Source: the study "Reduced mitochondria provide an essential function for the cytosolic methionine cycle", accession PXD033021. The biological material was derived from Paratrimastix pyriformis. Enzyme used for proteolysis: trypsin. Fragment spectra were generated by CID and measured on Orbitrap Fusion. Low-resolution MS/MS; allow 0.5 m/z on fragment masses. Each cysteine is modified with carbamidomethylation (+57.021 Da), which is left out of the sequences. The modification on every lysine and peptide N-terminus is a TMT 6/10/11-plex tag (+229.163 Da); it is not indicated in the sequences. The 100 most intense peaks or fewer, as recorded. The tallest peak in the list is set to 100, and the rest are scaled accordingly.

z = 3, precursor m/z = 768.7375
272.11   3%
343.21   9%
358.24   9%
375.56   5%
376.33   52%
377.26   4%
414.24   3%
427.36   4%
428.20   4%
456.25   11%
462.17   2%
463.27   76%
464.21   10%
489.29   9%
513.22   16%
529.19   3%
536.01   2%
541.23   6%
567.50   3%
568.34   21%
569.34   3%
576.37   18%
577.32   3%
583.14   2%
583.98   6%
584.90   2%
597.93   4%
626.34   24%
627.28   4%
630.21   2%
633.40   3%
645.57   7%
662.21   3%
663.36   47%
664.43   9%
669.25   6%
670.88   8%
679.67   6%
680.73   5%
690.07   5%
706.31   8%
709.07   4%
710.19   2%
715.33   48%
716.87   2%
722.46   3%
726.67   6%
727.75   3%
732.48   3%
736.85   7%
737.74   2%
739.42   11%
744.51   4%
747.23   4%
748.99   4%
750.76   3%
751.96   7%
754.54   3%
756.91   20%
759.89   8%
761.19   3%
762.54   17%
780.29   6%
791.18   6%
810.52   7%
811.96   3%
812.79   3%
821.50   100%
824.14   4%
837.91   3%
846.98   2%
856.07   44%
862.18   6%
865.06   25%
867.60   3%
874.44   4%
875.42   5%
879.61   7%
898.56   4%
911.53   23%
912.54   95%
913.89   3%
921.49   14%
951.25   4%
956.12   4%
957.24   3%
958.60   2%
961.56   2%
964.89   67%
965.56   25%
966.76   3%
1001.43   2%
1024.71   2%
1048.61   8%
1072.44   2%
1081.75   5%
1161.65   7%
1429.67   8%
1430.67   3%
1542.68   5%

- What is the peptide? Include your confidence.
  GAPLTGGDDDDDALVSLSK, probability 99%

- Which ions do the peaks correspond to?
  y1 376.33
y2 463.27
y3 576.37
y4 663.36
y5 762.54
b2 358.24
b4 568.34
b8 898.56
b13 1429.67
b13²⁺ 715.33
b14 1542.68
b15²⁺ 821.50
b16²⁺ 865.06
b17²⁺ 921.49
b18²⁺ 964.89
y5-H2O 744.51
b13-H2O²⁺ 706.31
b16-H2O²⁺ 856.07
b17-H2O²⁺ 912.54
a3 427.36
y1 iso1 377.26
y2 iso1 464.21
b4 iso1 569.34
y3 iso1 577.32
y4 iso1 664.43
b13 iso1 1430.67